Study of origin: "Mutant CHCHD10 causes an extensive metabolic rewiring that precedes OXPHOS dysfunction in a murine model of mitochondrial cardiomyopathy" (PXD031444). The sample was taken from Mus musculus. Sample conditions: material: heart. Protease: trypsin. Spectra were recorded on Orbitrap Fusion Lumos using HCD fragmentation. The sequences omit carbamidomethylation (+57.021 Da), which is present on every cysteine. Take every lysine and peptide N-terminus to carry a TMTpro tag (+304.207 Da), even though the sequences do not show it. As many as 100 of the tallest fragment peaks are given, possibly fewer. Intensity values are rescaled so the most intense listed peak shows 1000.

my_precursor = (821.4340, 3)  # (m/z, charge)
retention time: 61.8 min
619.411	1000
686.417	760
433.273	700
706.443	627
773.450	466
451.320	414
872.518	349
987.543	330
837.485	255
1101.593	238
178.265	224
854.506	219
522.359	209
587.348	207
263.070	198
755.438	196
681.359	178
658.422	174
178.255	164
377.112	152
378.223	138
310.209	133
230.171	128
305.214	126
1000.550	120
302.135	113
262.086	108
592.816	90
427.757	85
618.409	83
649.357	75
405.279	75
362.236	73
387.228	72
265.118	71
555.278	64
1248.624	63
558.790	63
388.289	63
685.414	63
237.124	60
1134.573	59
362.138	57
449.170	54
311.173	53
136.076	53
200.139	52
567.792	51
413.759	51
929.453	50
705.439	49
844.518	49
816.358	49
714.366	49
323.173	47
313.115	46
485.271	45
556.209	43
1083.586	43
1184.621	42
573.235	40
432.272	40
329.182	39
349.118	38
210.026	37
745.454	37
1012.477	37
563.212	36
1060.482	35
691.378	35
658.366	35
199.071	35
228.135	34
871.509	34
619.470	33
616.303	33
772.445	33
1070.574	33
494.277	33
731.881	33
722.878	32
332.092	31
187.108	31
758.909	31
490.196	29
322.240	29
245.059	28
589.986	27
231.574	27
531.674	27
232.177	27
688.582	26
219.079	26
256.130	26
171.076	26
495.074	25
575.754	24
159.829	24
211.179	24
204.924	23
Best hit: GAPGVSVDM[Oxidation]NITYMSPAK - 99%
Mods: oxidation on M9
Mass error: -1.6 ppm
Intensity explained: 74%
Bonds covered: 16 of 17
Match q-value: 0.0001
Species: Mus musculus
Observed mass: 2461.280 Da
Peak identities: 451.320 is y(1) +K | 522.359 is y(2) +A | 619.411 is y(3) +P | 310.209 is y(3)++ | 706.443 is y(4) +S | 837.485 is y(5) +M | 1000.550 is y(6) +Y | 1101.593 is y(7) +T | 362.236 is b(1) +G | 433.273 is b(2) +A | 587.348 is b(4) +PG | 686.417 is b(5) +V | 773.450 is b(6) +S | 872.518 is b(7) +V | 987.543 is b(8) +D | 1134.573 is b(9) +M[Oxidation] | 1248.624 is b(10) +N | 1083.586 is y(7)-H2O | 755.438 is b(6)-H2O | 854.506 is b(7)-H2O | 1184.621 is b(10)-CH4SO | 405.279 is a(2) | 658.422 is a(5) | 745.454 is a(6) | 844.518 is a(7) | 187.108 is internal VS | 200.139 is internal NI-CO | 219.079 is internal MS | 228.135 is internal NI | 237.124 is internal TY-CO | 256.130 is internal SPA | 262.086 is internal M[Oxidation]N | 263.070 is internal DM[Oxidation] | 265.118 is internal TY | 302.135 is internal SVD | 311.173 is internal NIT-H2O | 329.182 is internal NIT | 362.138 is internal VDM[Oxidation] | 377.112 is internal DM[Oxidation]N | 449.170 is internal SVDM[Oxidation] | 490.196 is internal DM[Oxidation]NI | 555.278 is internal PGVSVD | 136.076 is imm Y | 305.214 is whole tag